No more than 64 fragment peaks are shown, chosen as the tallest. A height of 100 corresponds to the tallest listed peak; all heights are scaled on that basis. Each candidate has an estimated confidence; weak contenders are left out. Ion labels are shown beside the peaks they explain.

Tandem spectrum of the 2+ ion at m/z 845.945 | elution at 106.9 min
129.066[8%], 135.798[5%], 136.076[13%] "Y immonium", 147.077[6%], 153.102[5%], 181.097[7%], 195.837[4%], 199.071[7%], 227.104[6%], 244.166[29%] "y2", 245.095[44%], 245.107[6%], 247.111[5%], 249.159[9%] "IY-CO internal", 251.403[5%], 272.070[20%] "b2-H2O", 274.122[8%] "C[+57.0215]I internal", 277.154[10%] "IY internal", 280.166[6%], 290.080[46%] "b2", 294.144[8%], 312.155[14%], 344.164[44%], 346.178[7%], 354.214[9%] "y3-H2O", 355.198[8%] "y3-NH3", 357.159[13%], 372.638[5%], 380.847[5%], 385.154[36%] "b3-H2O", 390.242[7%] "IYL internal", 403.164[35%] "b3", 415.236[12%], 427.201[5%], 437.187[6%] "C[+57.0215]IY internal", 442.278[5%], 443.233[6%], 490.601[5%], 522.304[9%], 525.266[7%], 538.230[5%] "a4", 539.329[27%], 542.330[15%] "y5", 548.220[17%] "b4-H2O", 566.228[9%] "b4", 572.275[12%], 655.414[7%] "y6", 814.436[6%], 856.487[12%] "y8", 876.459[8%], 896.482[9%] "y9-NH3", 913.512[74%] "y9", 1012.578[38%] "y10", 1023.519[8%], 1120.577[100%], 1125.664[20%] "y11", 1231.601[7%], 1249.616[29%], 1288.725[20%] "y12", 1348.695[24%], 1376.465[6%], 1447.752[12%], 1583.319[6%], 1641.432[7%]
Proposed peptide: EC[+57.0215]IYLVGNSLGLQPK, probability 0.99
Modifications: carbamidomethylation on C2; Formula: C75H123N19O23S; Theoretical neutral mass: 1689.8760 Da; Matched intensity: 47%; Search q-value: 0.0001; From protein: Kynureninase (KYNU, A0A671YWE1); Location: 72-86; Species: Sparus aurata; Observed mass: 1689.875 Da; Order not fixed by the main ion series: E1-C2, N8-S9, G11-Q13, P14-K15

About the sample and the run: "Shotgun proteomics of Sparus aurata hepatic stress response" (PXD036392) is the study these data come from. Sample source (organism): Sparus aurata. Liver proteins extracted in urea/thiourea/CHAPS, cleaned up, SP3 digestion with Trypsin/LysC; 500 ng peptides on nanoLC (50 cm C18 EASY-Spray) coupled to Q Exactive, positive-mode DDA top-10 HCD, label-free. Peptides were generated by digestion with trypsin. The instrument was Q Exactive.